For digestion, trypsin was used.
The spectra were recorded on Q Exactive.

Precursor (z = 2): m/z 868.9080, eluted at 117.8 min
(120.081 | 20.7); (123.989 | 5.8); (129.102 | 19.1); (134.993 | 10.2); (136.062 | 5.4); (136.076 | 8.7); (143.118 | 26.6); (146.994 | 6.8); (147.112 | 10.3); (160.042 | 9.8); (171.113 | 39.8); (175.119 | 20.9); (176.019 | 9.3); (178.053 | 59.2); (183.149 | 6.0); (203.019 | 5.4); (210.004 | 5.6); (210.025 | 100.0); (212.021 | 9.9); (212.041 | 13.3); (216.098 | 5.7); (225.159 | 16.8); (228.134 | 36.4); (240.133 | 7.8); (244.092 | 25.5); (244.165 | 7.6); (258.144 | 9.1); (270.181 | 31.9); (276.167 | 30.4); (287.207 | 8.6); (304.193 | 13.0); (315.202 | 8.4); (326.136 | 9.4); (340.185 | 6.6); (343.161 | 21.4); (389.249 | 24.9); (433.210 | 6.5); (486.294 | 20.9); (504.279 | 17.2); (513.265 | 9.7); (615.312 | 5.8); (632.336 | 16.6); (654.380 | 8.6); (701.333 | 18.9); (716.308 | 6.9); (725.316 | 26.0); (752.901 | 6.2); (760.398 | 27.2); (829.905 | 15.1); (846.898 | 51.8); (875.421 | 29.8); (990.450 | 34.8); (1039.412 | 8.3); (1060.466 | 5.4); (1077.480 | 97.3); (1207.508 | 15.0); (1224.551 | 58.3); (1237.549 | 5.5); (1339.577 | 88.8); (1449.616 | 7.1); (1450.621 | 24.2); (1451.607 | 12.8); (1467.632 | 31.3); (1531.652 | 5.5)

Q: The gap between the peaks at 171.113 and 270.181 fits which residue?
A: Gap: 99.068 | Match: valine (V) | Residue mass: 99.068

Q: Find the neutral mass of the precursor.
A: With 1.00728 as the proton mass, (m/z − 1.00728) × 2 = 1735.801 Da.

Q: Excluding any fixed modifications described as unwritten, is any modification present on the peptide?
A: None to report.

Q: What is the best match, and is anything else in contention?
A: GLVQDFSDDQQDITR
Estimated probability: 99%

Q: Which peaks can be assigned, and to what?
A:
| m/z | ion |
|---|---|
| 120.081 | immonium F |
| 143.118 | a2 |
| 171.113 | b2 |
| 175.119 | y1 |
| 216.098 | int QD-CO |
| 228.134 | int VQ |
| 244.092 | int QD |
| 270.181 | b3 |
| 276.167 | y2 |
| 343.161 | int VQD |
| 389.249 | y3 |
| 504.279 | y4 |
| 513.265 | b5 |
| 615.312 | y5-NH3 |
| 632.336 | y5 |
| 725.316 | y12-H2O(2+) |
| 760.398 | y6 |
| 875.421 | y7 |
| 990.450 | y8 |
| 1077.480 | y9 |
| 1224.551 | y10 |
| 1339.577 | y11 |
| 1449.616 | y12-H2O |
| 1450.621 | y12-NH3 |
| 1467.632 | y12 |